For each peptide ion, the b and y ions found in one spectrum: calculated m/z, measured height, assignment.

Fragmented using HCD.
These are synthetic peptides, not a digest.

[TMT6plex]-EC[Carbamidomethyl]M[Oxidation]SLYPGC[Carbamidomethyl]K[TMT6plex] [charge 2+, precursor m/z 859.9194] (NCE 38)
359.213	33	b1
376.276	20	y1
519.243	16	b2
536.306	7	y2
593.328	8	y3
666.279	2	b3
690.381	100	y4
753.311	5	b4
853.444	18	y5
866.395	6	b5
1029.458	4	b6
1053.560	5	y7

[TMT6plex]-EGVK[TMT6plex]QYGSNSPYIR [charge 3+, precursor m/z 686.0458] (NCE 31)
175.119	88	y1
359.213	28	b1
416.234	6	b2
436.784	20	b4(2+)
500.813	50	b5(2+)
515.303	12	b3
548.319	15	y4
582.345	52	b6(2+)
610.856	12	b7(2+)
635.351	14	y5
711.393	29	b9(2+)
749.394	7	y6
754.909	83	b10(2+)
771.417	24	y11(2+)
803.435	7	b11(2+)
836.426	10	y7
849.462	60	y13(2+)
884.967	100	b12(2+)
893.448	45	y8
941.509	68	b13(2+)
1056.511	25	y9
1184.569	18	y10

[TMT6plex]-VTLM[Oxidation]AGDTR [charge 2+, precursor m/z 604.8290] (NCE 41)
175.119	13	y1
276.167	100	y2
329.239	17	b1
430.286	16	b2
448.215	1	y4
519.252	3	y5
543.370	17	b3
690.406	3	b4
880.419	1	y8
933.491	3	b7

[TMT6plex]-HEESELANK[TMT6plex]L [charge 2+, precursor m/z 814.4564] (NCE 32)
367.229	52	b1
489.360	18	y2
496.272	40	b2
603.403	25	y3
625.314	32	b3
674.440	28	y4
748.909	100	b9(2+)
787.524	29	y5
841.389	31	b5
954.473	23	b6
1003.599	27	y7
1025.510	18	b7
1132.641	32	y8
1139.553	16	b8
1261.684	37	y9

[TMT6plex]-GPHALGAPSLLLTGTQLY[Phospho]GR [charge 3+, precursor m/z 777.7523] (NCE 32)
175.119	9	y1
232.140	5	y2
261.155	21	b3(2+)
287.192	2	b1
296.674	34	b4(2+)
353.216	13	b5(2+)
381.727	72	b6(2+)
417.245	87	b7(2+)
465.772	8	b8(2+)
475.170	15	y3
488.218	8	y8(2+)
509.288	78	b9(2+)
521.303	13	b3
544.760	6	y9(2+)
565.830	100	b10(2+)
588.254	21	y4
592.340	13	b4
622.372	86	b11(2+)
678.914	17	b12(2+)
705.424	18	b5
716.313	6	y5
729.438	7	b13(2+)
749.887	10	y13(2+)
757.948	4	b14(2+)
762.446	18	b6
817.360	25	y6
833.483	82	b7
874.382	88	y7
975.430	89	y8
1017.568	6	b9
1088.514	62	y9
1130.652	10	b10
1201.598	21	y10
1243.736	9	b11
1314.682	5	y11
1356.820	5	b12
1401.714	5	y12
1498.766	13	y13
1626.825	3	y15